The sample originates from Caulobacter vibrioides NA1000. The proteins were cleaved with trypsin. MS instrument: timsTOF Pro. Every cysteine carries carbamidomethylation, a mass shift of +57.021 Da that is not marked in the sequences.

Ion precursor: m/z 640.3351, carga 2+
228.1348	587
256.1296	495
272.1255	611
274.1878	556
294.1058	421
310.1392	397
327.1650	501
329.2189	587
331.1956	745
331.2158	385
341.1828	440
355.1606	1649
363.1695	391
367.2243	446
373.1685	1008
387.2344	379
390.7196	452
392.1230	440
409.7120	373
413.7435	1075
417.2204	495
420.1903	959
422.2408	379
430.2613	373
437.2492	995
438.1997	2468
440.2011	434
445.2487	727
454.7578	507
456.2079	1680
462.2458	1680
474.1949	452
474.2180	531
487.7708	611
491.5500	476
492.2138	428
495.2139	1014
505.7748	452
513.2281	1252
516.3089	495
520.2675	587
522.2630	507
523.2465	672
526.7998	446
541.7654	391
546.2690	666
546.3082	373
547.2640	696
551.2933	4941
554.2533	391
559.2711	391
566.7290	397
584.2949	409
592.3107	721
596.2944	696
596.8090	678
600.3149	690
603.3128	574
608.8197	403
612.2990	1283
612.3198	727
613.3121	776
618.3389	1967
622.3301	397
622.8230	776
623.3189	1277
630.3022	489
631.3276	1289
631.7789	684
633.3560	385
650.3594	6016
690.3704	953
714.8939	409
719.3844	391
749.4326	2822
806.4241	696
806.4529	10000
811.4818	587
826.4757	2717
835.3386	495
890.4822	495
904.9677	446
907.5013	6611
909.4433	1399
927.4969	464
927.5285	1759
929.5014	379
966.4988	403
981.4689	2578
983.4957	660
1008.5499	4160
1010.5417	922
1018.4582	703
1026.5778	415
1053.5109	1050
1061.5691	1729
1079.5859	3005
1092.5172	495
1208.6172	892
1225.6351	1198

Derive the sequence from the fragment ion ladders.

For precursor m/z 640.3351 and charge 2+: neutral mass 1278.656 Da.

Start at 19.018 (water plus a proton) and follow the y series from the C-terminus:
y2 274.1878: +255.1700 = possibly R + V
y3 437.2492: +163.0614 = Y
y4 551.2933: +114.0441 = N
y5 650.3594: +99.0661 = V
y6 749.4326: +99.0732 = V
y7 806.4529: +57.0203 = G
y8 907.5013: +101.0484 = T
y9 1008.5499: +101.0486 = T
y10 1079.5859: +71.0360 = A
MH+ - last y ion: 200.08 = possibly A + E

In the b series, reading runs from the N-terminus and begins at a proton (1.007):
b? 272.1255: +271.1182 = possibly D + R
b? 373.1685: +101.0430 = T
b? 474.2180: +101.0495 = T
b? 630.3022: +156.0842 = possibly R, or G + V

That gives <200.08>ATTGVVNY<255.1700>; these steps do not settle the rest.

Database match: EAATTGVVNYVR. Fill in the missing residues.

- EA: calculated 200.080, observed 200.08
- VR: calculated 255.170, observed 255.1700
Total: 1278.657 Da calculated, 1278.656 Da from the precursor.

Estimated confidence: almost certain
Ion assignments: 274.19 y_2 | 437.25 y_3 | 551.29 y_4 | 650.36 y_5 | 749.43 y_6 | 806.45 y_7 | 907.50 y_8 | 1008.55 y_9 | 1079.59 y_10 | 272.13 b_3 | 373.17 b_4 | 474.22 b_5 | 630.30 b_7 | 890.48 y_8-17 | 445.25 y_8-18^2 | 1061.57 y_10-18 | 355.16 b_4-18 | 456.21 b_5-18 | 513.23 b_6-18 | 612.30 b_7-18 | 631.33 precursor-18^2